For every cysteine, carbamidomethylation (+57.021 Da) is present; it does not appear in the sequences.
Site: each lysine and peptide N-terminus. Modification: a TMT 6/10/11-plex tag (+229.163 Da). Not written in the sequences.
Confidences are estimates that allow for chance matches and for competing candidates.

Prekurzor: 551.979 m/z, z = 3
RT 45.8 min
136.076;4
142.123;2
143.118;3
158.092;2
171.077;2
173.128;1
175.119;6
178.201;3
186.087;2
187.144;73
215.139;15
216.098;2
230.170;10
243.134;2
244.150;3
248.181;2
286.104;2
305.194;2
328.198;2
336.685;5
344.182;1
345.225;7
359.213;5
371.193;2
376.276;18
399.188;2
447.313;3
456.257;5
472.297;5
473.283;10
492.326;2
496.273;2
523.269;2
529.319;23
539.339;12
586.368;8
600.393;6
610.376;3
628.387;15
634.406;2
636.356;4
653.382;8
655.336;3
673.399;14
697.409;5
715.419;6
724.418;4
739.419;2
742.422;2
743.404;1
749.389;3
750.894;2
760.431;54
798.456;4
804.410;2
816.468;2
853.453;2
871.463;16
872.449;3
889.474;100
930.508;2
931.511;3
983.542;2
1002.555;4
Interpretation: ELGVSTNANYK
How sure: very high, 99%
PTMs: only the fixed ones | Explained intensity: 26% | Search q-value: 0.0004 | Protein match: Ubiquitin-like domain-containing CTD phosphatase 1 (Ublcp1, Q8BGR9) | Residues: 196-206 | Species: Mus musculus | Order taken from the database: none
Peak labels:
136.076;4 (immonium Y)
142.123;2 (?)
143.118;3 (?)
158.092;2 (?)
171.077;2 (?)
173.128;1 (?)
175.119;6 (?)
178.201;3 (?)
186.087;2 (?)
187.144;73 (?)
215.139;15 (?)
216.098;2 (?)
230.170;10 (tag ion)
243.134;2 (?)
244.150;3 (?)
248.181;2 (?)
286.104;2 (?)
305.194;2 (?)
328.198;2 (?)
336.685;5 (?)
344.182;1 (?)
345.225;7 (?)
359.213;5 (b1)
371.193;2 (?)
376.276;18 (y1)
399.188;2 (?)
447.313;3 (?)
456.257;5 (?)
472.297;5 (b2)
473.283;10 (?)
492.326;2 (?)
496.273;2 (?)
523.269;2 (?)
529.319;23 (b3)
539.339;12 (y2)
586.368;8 (?)
600.393;6 (a4)
610.376;3 (b4-H2O)
628.387;15 (b4)
634.406;2 (?)
636.356;4 (y3-NH3)
653.382;8 (y3)
655.336;3 (?)
673.399;14 (?)
697.409;5 (b5-H2O)
715.419;6 (b5)
724.418;4 (y4)
739.419;2 (?)
742.422;2 (?)
743.404;1 (?)
749.389;3 (?)
750.894;2 (?)
760.431;54 (?)
798.456;4 (b6-H2O)
804.410;2 (?)
816.468;2 (b6)
853.453;2 (?)
871.463;16 (?)
872.449;3 (?)
889.474;100 (?)
930.508;2 (b7)
931.511;3 (?)
983.542;2 (b8-H2O)
1002.555;4 (?)

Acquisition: Source organism: Mus musculus. Sample details: run type: fraction series; material: liver; genotype: Hlcs floxed; time: 24 h fasted; tmt mix: eGFP-injected control and iCre-injected Hlcs liver knockout; fraction: 3. The sample was digested using trypsin. The spectra come from Orbitrap Fusion Lumos, and fragmentation was by HCD.